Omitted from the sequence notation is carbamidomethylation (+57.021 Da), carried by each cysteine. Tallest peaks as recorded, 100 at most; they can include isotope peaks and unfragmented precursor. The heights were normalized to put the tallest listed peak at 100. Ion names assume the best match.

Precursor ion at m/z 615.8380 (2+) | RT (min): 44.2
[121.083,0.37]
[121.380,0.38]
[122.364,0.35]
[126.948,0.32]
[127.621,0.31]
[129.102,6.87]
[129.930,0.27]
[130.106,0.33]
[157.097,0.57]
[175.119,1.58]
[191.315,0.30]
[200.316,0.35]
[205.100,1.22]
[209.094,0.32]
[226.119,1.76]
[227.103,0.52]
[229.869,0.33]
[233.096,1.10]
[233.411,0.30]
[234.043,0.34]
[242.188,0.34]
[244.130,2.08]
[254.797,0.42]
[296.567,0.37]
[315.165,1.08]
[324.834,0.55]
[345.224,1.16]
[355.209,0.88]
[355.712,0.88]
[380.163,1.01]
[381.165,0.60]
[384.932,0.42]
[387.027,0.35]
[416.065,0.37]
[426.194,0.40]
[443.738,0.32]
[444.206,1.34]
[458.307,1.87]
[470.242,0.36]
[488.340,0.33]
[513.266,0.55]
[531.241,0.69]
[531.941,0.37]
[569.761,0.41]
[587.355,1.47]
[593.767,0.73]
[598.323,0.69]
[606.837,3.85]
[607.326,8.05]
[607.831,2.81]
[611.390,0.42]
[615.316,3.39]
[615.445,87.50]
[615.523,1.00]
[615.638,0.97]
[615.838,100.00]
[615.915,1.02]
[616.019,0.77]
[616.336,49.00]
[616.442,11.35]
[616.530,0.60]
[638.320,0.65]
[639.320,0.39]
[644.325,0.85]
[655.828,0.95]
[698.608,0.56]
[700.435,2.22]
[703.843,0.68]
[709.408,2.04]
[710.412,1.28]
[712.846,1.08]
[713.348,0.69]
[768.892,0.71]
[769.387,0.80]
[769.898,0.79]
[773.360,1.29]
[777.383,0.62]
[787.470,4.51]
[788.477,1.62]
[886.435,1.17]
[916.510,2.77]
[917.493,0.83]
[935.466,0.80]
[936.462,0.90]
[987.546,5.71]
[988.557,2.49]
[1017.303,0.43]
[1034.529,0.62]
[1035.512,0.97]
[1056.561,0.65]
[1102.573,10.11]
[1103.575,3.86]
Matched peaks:
175.119  y(1)
226.119  b(2)-H2O
227.103  b(2)-NH3
244.130  b(2)
315.165  b(3)
345.224  y(3)
426.194  b(4)-H2O
443.738  b(8)++
444.206  b(4)
458.307  y(4)
531.241  b(5)
587.355  y(5)
606.837  p-H2O++
607.326  p-NH3++
607.831  p-NH3++ isotope
615.838  p++
616.336  p++ isotope
644.325  b(6)
700.435  y(6)
773.360  b(7)
787.470  y(7)
788.477  y(7) isotope
886.435  b(8)
916.510  y(8)
987.546  y(9)
988.557  y(9) isotope
1056.561  b(10)
1102.573  y(10)
1103.575  y(10) isotope
Ranked matches:
#1 KDAESLEIGIR	secure, 99%
Molecular formula: C52H91N15O19
Theoretical neutral mass: 1229.6616 Da
Matched intensity: 60%
Bond coverage: 9 of 10
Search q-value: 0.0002
Source protein: Pre-mRNA-splicing factor brr2 (brr2, Q9UT24)
Position in protein: 98-108
Observed mass: 1229.661 Da

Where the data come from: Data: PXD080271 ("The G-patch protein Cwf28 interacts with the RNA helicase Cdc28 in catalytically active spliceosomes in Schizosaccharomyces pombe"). Derived from Schizosaccharomyces pombe. Sample conditions: strain: h- cwf28-TAP::KanMX4; genotype: Cwf28 C-terminally TAP-tagged; material: tandem affinity purification eluate from cells; treatment: bait: Cwf28-TAP; medium: YE + 5S, 32 °C; extract: tandem affinity purification, tryptic digest. Proteins were digested with trypsin. Fragment spectra were generated by HCD and measured on LTQ Orbitrap Elite.